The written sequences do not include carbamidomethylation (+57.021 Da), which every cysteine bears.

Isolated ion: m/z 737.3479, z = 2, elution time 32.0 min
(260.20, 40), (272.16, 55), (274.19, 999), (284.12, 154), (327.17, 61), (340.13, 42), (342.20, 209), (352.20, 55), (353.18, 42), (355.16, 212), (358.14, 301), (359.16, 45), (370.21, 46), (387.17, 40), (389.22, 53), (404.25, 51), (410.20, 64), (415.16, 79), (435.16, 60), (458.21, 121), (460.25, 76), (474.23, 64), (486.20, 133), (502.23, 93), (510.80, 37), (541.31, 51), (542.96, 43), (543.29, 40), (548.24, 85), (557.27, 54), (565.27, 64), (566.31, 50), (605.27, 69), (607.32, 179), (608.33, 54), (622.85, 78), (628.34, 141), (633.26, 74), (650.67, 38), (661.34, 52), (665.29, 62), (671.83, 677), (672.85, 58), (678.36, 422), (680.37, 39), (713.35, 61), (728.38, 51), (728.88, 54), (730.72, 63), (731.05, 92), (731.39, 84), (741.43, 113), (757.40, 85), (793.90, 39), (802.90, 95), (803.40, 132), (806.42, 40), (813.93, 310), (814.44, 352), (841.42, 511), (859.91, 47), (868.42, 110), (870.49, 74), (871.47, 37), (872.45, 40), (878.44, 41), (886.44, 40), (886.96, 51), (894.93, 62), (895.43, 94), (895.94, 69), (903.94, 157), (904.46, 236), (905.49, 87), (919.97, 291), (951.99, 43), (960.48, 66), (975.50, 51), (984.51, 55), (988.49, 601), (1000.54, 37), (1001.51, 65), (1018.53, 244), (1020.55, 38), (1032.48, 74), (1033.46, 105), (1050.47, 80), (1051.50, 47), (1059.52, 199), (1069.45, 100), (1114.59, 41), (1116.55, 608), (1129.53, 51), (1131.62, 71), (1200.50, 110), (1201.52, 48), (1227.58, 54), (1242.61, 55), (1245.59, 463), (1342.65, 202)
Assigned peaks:
274.19 → y2
284.12 → int. PEG
340.13 → b3-H2O
355.16 → int. PEGA
358.14 → b3
387.17 → a4
389.22 → y3
415.16 → b4
458.21 → a5
460.25 → y4
486.20 → b5
502.23 → int. PEGAF
607.32 → y5
665.29 → int. PEGAFY
671.83 → y12^2+
678.36 → y6
841.42 → y7
988.49 → y8
1059.52 → y9
1116.55 → y10
1200.50 → b11
1227.58 → y11-H2O
1245.59 → y11
1342.65 → y12
Sequences that fit:
1) MPEGAFYAFADVR (prob. 99%)
Modifications: none | Formula: C68H96N16O19S | Precursor mass error: +3.7 ppm | Matched intensity: 51% | Bonds covered: 11 of 12 | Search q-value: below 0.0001 | Organism: Myxococcus xanthus | Measured neutral mass: 1472.681 Da | Order not fixed by the main ion series: V12-R13

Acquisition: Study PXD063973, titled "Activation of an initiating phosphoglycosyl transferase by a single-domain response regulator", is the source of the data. Sample species: Myxococcus xanthus DK 1622. Recorded for this sample: strain: DK1622 background; material: cells. The protease here was trypsin. Mass spectrometer Orbitrap Exploris 480, fragmentation HCD.